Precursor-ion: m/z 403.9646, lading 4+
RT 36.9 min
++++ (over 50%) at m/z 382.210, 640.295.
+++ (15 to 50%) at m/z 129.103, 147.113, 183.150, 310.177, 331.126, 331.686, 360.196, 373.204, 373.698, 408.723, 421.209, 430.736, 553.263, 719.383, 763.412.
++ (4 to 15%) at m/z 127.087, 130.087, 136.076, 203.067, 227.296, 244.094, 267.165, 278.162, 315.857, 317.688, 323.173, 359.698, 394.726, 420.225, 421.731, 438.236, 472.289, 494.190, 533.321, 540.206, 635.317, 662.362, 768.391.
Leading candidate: KGPLHETPISDQYK, probability 99%
Modifications: none
Calculated mass: 1611.8257 Da
Precursor mass error: +2.2 ppm
Explained intensity: 75%
Bonds covered: 9 of 13
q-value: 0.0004
Order taken from the database: K1-H5
Ion assignments:
  129.103 y1-H2O
  130.087 y1-NH3
  136.076 imm Y
  147.113 y1
  203.067 int(SD)
  244.094 int(DQ)
  267.165 b5 2+
  310.177 y2
  323.173 b6-NH3 2+
  331.126 int(SDQ)
  331.686 b6 2+
  373.204 b7-H2O 2+
  373.698 b7-NH3 2+
  382.210 b7 2+
  420.225 y3-H2O
  421.209 y3-NH3
  421.731 b8-H2O 2+
  430.736 b8 2+
  438.236 y3
  494.190 int(SDQY)
  533.321 b5
  553.263 y4
  640.295 y5
  662.362 b6
  763.412 b7

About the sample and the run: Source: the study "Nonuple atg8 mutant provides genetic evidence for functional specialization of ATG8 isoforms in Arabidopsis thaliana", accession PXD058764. Sample organism: Arabidopsis thaliana. Experimental condition: strain: Col-0; material: seedlings, 7-day-old; extract: streptavidin pull-down of biotinylated proteins, on-bead trypsin digest. The protein sample was treated with trypsin for digestion. The instrument was Orbitrap Exploris 480, and the fragmentation method was HCD.